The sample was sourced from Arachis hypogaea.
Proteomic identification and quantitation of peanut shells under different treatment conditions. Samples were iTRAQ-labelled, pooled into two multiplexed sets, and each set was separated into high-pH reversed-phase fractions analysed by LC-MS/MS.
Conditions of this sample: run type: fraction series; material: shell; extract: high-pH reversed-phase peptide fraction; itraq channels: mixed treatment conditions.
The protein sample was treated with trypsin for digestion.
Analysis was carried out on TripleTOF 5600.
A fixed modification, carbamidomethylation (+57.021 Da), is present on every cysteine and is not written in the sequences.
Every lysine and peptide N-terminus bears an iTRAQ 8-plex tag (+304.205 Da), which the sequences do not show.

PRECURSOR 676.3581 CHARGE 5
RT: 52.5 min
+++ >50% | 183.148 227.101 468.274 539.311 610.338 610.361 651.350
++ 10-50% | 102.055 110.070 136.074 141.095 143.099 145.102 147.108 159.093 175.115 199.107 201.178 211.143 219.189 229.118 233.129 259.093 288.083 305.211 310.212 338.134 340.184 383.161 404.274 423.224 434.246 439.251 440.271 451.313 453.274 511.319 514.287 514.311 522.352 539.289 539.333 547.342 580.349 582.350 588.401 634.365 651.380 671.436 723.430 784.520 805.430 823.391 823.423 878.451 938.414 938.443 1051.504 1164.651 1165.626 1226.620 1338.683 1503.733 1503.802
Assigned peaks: 102.055 -> immonium E, 110.070 -> immonium H, 136.074 -> immonium Y, 288.083 -> internal DGD, 305.211 -> intact tag, 310.212 -> internal LVP, 340.184 -> internal PEI, 439.251 -> internal PIVE, 468.274 -> b1+, 511.319 -> a2+, 539.311 -> b2+, 582.350 -> a3+, 610.361 -> b3+, 651.350 -> y5+, 723.430 -> b4+, 823.391 -> y7+, 938.443 -> y8+, 1051.504 -> y9+, 1503.802 -> y13+
Possible sequences:
  YAAISQDNGLVPIVEPEILLDGDHPIER [0.90]
Chemical formula: C144[13C]7H241N38[15N]O48
Explained intensity: 39%
Backbone bonds with an ion: 9 of 27
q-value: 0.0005